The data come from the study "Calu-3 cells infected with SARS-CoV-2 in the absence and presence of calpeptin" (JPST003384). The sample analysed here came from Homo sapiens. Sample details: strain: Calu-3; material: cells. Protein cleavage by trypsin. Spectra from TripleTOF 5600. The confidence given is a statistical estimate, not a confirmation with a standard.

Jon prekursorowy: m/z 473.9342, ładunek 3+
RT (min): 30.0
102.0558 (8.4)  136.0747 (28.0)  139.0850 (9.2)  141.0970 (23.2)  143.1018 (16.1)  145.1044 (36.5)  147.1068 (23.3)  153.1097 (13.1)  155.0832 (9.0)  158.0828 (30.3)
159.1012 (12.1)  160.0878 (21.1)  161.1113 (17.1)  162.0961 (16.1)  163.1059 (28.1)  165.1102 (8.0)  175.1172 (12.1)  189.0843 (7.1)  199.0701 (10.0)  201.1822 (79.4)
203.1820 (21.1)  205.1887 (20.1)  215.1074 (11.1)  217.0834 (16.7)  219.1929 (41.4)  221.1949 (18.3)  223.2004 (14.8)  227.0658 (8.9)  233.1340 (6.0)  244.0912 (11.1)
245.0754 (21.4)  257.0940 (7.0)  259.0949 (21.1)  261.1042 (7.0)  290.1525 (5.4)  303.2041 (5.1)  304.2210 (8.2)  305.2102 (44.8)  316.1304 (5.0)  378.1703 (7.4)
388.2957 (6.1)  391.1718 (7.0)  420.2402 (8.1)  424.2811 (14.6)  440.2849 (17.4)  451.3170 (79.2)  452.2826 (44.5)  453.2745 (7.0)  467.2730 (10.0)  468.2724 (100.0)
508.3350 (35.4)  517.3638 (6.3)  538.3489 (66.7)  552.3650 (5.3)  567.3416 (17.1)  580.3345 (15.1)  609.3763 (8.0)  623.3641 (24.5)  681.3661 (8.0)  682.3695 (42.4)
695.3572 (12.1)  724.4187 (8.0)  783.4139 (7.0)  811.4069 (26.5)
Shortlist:
1. [+304.2054]-YVDEASK[+304.2054] | 99%
Modified residues: an iTRAQ 8-plex tag on the N-terminus and an iTRAQ 8-plex tag on K7
Elemental formula: C49[13C]14H102N14[15N]2O20
Monoisotopic mass: 1418.7867 Da
Precursor error: -4.1 ppm
Explained intensity: 35%
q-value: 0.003
Source protein: Small ribosomal subunit protein uS9 (RPS16, P62249)
Residues: 99-105
Taxon: Homo sapiens
Measured neutral mass: 1418.781 Da
Residues the ladder does not order: none
Fragment matches:
- y1+, 451.32
- y2+, 538.35
- y3+, 609.38
- b1+, 468.27
- b2+, 567.34
- b3+, 682.37
- b4+, 811.41
- a1+, 440.28
- a4+, 783.41
- imm. E, 102.06
- imm. Y, 136.07
- whole tag, 305.21